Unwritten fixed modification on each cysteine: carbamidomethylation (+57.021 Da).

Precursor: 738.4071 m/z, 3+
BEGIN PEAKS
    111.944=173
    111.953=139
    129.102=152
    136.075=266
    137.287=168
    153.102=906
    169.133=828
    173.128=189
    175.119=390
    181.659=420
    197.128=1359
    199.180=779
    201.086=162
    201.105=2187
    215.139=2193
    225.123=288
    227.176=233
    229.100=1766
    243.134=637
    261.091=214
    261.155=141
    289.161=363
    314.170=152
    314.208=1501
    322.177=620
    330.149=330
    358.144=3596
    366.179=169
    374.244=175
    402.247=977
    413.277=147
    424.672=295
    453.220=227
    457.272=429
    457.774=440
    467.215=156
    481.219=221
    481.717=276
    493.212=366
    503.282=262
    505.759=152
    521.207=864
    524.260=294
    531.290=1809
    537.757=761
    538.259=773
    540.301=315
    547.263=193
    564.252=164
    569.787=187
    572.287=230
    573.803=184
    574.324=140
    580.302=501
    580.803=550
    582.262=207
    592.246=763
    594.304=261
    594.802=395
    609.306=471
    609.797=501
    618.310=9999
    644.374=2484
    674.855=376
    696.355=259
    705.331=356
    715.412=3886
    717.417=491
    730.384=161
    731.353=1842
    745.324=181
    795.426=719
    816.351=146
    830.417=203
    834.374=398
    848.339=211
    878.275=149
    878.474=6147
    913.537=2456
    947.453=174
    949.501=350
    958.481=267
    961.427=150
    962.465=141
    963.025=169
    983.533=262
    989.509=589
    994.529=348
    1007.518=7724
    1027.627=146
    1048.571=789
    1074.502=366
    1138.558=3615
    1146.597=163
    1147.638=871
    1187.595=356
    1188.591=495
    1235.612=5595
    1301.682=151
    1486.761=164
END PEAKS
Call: LIM[+15.9949]QYASHNLIPVTLELGGK - very likely
Calculated mass: 2212.1926 Da; Backbone bonds with an ion: 8 of 19; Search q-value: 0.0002; From protein: Probable aldehyde dehydrogenase (Rv0458, P9WNY1); Position in protein: 248-267; Observed mass: 2212.199 Da; Order not fixed by the main ion series: M3-N9, P12-V13, T14-L15, G18-K20
Assignments: {"y3": 261.155, "y4": 374.244, "y5": 503.282, "y7": 717.417, "y9": 913.537, "y9(2+)": 457.272, "b2": 227.176, "b9": 1074.502, "b9(2+)": 537.757, "b10": 1187.595, "b10(2+)": 594.304, "y1-H2O": 129.102, "a2": 199.180, "immonium Y": 136.075, "y9(2+) isotope": 457.774, "b9(2+) isotope": 538.259, "b10 isotope": 1188.591}

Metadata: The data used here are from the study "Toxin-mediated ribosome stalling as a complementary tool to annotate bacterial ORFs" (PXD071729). Sample origin: Mycobacterium tuberculosis H37Rv. Digestion of the proteins employed trypsin. Mass spectrometer used: Orbitrap Eclipse.